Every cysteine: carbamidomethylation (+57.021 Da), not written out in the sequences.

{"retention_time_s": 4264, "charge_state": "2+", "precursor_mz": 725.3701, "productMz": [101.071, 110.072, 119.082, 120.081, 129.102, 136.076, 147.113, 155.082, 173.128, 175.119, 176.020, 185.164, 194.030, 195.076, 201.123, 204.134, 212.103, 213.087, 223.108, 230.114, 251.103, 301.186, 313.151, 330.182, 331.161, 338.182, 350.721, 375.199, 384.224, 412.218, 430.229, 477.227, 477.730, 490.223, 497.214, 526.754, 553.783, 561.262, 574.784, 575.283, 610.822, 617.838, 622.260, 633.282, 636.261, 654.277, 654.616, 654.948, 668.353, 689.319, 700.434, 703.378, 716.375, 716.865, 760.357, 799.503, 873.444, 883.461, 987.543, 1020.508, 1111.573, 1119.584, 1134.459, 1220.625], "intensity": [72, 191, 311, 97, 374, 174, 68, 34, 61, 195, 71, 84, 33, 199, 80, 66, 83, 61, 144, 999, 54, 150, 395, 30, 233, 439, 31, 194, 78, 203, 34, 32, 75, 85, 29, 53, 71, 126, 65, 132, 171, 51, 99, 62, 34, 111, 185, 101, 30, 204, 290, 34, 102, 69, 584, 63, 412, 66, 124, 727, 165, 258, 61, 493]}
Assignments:
mz,ion
175.119,y1
375.199,y3
490.223,y4
561.262,y5
689.319,y6
760.357,y7
873.444,y8
1020.508,y9
1119.584,y10
1220.625,y11
610.822,y11^2+
230.114,b2
331.161,b3
430.229,b4
212.103,b2-H2O
213.087,b2-NH3
313.151,b3-H2O
412.218,b4-H2O
173.128,int TV-CO
201.123,int TV
384.224,int LAQA
101.071,Q immonium
120.081,F immonium
Interpretation: TQTVFLAQADAER (99%)
Formula: C62H100N18O22; Mass error: -0.2 ppm; Bonds covered: 10 of 12; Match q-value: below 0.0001; Source protein: Band 7 domain-containing protein (NEMVEDRAFT_v1g189130, A7SF43); Order not fixed by the main ion series: T1-Q2, A11-E12

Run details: The sample was prepared from Nematostella vectensis. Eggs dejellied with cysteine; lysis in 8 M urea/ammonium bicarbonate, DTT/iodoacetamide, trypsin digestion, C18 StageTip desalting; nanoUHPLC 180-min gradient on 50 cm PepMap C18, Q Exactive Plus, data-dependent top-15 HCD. Proteins were proteolysed with trypsin. Fragmentation was done with HCD.